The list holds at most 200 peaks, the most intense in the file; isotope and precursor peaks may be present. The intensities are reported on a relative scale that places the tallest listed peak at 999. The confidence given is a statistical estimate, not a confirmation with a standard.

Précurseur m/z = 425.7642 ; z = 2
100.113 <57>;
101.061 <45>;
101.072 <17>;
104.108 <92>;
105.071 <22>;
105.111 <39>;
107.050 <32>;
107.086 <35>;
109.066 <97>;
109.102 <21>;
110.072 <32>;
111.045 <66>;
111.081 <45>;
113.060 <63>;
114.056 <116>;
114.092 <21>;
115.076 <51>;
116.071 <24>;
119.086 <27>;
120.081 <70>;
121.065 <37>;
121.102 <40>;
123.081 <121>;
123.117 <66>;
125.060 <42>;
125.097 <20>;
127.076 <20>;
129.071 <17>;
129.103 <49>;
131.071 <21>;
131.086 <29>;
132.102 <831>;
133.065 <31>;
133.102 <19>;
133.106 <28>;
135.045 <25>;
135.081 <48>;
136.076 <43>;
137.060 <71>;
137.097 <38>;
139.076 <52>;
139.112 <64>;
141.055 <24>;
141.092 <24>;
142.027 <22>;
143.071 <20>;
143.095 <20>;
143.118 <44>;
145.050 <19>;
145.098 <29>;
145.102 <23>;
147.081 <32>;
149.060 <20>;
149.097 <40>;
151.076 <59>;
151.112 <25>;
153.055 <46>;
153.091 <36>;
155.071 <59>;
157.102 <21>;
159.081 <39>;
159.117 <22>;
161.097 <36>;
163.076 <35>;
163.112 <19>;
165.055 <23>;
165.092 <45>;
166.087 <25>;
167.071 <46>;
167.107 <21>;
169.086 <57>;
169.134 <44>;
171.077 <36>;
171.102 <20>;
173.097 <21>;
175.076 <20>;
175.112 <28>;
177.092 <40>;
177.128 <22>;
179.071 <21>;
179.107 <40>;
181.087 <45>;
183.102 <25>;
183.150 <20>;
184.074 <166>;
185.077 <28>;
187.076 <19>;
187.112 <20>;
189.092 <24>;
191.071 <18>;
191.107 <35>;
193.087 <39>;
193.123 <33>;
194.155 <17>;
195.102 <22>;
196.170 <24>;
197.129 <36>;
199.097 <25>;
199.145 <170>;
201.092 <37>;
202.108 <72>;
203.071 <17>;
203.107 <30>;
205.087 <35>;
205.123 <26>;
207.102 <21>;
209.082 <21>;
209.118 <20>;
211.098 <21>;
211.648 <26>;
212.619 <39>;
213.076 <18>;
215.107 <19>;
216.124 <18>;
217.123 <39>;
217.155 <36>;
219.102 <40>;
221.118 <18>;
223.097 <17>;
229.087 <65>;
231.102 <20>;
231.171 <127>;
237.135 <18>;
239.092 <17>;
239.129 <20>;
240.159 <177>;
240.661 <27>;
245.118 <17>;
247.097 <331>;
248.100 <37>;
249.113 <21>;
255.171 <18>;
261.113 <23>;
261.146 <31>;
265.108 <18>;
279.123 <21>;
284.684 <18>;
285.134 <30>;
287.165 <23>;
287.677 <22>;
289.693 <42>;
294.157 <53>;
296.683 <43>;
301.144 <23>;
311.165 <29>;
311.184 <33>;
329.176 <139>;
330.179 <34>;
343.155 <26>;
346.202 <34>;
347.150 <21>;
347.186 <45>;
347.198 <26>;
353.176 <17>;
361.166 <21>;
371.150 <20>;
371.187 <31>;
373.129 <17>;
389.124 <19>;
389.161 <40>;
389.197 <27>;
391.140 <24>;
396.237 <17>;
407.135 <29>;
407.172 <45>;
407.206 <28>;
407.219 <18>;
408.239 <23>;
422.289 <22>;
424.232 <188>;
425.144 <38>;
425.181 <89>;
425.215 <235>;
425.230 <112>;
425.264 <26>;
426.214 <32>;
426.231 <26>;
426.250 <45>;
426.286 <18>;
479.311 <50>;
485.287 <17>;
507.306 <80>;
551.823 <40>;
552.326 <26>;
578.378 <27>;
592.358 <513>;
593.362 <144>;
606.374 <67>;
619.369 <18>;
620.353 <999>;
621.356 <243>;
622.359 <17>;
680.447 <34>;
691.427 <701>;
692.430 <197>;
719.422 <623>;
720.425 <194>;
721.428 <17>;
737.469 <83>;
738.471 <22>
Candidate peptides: {"[Acetyl]-AGPRPVVL": "99%"}
PTMs: acetylation on the N-terminus
Formula: C39H67N11O10
Precursor mass error: +7.8 ppm
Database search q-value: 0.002
From protein: Guanylate kinase (Guk1, Q64520)
Residues: 2-9
Protein's organism: Mus musculus
Order not fixed by the main ion series: P3-R4
Peaks accounted for: 132.10 y1+, 231.17 y2+, 680.45 y6+, 737.47 y7+, 114.06 b1+, 171.08 b2+, 212.62 b4++, 261.15 b5++, 620.35 b6+, 719.42 b7+, 114.09 y1-H2O+, 407.21 b4-NH3+, 592.36 a6+, 691.43 a7+, 311.18 GPR internal, 408.24 GPRP internal, 133.11 y1+ isotope, 593.36 a6+ isotope, 621.36 b6+ isotope, 622.36 b6+ 2nd isotope, 692.43 a7+ isotope, 720.43 b7+ isotope, 721.43 b7+ 2nd isotope, 738.47 y7+ isotope

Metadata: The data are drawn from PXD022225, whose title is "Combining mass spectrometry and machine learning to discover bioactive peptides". The sample was sourced from Mus musculus. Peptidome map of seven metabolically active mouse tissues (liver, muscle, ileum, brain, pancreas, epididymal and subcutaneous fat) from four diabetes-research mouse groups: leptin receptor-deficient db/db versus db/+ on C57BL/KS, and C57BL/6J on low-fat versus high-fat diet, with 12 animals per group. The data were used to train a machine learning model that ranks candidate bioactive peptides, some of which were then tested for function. Heat-stabilized tissue extracted with 0.5% acetic acid or 6 M urea, 10 kDa MWCO filtration, C8 StageTips, no reduction/alkylation; nano-LC C18 160 min gradient on Q Exactive/QE HF, top6 HCD DDA. Sample conditions: material: brain; strain: C57BL/KS; genotype: Lepr db/+; health: lean control; time: age 15 weeks. Note that the peptides were measured with no protease digestion. For these spectra the fragmentation method was HCD.